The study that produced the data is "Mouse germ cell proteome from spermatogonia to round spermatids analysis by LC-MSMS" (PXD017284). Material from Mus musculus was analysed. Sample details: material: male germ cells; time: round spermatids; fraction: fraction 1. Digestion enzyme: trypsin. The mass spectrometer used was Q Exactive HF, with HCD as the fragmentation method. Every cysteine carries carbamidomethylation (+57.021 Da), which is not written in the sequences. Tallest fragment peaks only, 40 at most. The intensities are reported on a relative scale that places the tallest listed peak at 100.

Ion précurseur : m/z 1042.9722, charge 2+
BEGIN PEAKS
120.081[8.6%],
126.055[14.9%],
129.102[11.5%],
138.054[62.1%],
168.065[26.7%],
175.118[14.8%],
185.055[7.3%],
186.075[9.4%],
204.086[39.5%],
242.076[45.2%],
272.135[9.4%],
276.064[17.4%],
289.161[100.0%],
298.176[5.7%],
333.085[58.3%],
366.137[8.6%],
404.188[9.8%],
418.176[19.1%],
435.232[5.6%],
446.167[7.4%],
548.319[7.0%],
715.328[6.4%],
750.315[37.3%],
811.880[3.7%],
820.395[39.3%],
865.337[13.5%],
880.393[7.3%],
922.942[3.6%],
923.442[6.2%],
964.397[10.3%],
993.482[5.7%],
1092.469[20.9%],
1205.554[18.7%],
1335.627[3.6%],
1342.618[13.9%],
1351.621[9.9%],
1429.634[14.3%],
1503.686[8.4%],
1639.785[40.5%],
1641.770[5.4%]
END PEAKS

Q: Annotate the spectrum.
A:
* 175.118 = y_1
* 289.161 = y_2
* 404.188 = y_3
* 750.315 = y_7
* 865.337 = y_8
* 964.397 = y_9
* 1092.469 = y_10
* 1205.554 = y_11
* 1342.618 = y_12
* 1429.634 = y_13
* 715.328 = y_13++
* 1639.785 = y_15
* 820.395 = y_15++
* 276.064 = b_2
* 333.085 = b_3
* 446.167 = b_4
* 880.393 = b_8
* 993.482 = b_9
* 1335.627 = b_12
* 272.135 = y_2-NH3
* 811.880 = y_15-NH3++
* 418.176 = a_4
* 298.176 = PLS internal
* 435.232 = PLSH internal
* 548.319 = PLSHL internal

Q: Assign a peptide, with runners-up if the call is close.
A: {"DCGIPLSHLQVDGGMTN(deam)NR": "near certain"}

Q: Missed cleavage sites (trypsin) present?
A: None.